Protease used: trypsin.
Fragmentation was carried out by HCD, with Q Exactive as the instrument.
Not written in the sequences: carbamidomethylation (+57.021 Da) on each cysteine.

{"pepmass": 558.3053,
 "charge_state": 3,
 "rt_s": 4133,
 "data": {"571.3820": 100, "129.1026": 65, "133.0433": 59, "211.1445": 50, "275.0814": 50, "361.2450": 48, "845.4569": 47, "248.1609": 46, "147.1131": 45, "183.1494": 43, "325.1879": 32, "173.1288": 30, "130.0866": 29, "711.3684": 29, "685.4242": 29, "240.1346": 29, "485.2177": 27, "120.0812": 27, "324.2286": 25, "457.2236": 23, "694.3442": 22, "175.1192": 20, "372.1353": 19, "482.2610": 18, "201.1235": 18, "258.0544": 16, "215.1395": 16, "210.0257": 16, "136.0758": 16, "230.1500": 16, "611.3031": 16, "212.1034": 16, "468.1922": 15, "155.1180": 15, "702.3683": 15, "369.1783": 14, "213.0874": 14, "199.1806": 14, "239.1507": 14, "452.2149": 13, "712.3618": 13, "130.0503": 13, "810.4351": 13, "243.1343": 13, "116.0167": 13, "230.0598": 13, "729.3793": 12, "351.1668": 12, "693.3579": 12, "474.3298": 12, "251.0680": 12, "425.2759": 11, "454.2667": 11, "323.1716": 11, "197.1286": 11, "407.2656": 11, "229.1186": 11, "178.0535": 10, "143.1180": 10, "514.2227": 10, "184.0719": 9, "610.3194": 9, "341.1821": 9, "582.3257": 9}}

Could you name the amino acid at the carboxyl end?
That is lysine (K).

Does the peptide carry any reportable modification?
Modifications to report: none.

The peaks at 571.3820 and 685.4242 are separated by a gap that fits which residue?
The gap is 114.0422, which matches asparagine (N), residue mass 114.0429.

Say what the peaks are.
571.3820 is y5, 129.1026 is y1-H2O, 133.0433 is Imm-C(cam), 361.2450 is y3, 845.4569 is y7, 248.1609 is y2, 147.1131 is y1, 325.1879 is int(NPI), 130.0866 is y1-NH3, 685.4242 is y6, 240.1346 is b2-NH3, 485.2177 is int(ICNP), 120.0812 is b2-H2O++, 324.2286 is int(PII), 372.1353 is int(CNP), 482.2610 is b4-NH3, 230.1500 is y2-H2O, 611.3031 is b5-NH3, 369.1783 is b3-NH3, 239.1507 is b2-H2O, 810.4351 is b7-H2O, 474.3298 is y4, 425.2759 is int(PIIT), 610.3194 is b5-H2O

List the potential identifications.
QKELESICNPIITK
Confidence: 0.99
Other possibilities: none found

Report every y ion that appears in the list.
y1, y2, y3, y4, y5, y6 and y7.

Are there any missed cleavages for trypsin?
Missed cleavages: 1; C-terminal to K2.

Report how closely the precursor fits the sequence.
The calculated m/z equals 558.3028; accordingly, the error equals +4.5 ppm.

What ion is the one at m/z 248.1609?
The peak at m/z 248.1609 is y2: the last 2 residues (TK), charge 1+.